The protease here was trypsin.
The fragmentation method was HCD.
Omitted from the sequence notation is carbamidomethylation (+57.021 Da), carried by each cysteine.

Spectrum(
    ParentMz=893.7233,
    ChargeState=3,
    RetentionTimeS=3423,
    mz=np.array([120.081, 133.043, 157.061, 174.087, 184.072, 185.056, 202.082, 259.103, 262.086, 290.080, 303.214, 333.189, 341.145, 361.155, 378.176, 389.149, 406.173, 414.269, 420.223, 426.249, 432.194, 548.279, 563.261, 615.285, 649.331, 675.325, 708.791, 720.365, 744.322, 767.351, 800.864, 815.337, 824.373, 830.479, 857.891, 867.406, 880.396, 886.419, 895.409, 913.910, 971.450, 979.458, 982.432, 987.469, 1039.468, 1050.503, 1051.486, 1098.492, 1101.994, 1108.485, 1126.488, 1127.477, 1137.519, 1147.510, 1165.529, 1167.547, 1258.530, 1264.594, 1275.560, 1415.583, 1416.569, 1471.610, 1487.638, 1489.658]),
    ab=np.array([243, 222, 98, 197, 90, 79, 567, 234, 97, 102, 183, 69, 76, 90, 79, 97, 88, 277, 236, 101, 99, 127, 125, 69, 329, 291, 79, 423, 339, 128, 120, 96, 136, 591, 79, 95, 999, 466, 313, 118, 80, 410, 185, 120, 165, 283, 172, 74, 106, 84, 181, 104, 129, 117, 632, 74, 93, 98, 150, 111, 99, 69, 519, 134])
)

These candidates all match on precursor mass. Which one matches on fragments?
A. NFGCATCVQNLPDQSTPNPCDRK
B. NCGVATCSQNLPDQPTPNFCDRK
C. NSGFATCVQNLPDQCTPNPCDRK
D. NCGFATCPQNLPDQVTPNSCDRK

Candidate C, NSGFATCVQNLPDQCTPNPCDRK. The matched b and y ions number 4 for A, 1 for B, 16 for C and 2 for D.

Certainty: probable, 90%
Assignments: 202.082 is b2, 1487.638 is y12, 886.419 is y7, 744.322 is y12++, 675.325 is y5, 120.081 is F immonium, 259.103 is b3, 133.043 is C(cam) immonium, 174.087 is a2, 303.214 is y2, 1275.560 is y10, 1137.519 is y19++, 987.469 is y8, 800.864 is y13++, 1147.510 is y9, 1101.994 is y18++, 432.194 is internal-ATCV, 389.149 is b4-NH3, 1258.530 is y10-NH3, 361.155 is internal-TCV, 184.072 is b2-H2O, 406.173 is b4, 971.450 is y16++, 185.056 is b2-NH3, 378.176 is a4, 857.891 is y14++, 341.145 is internal-PDQ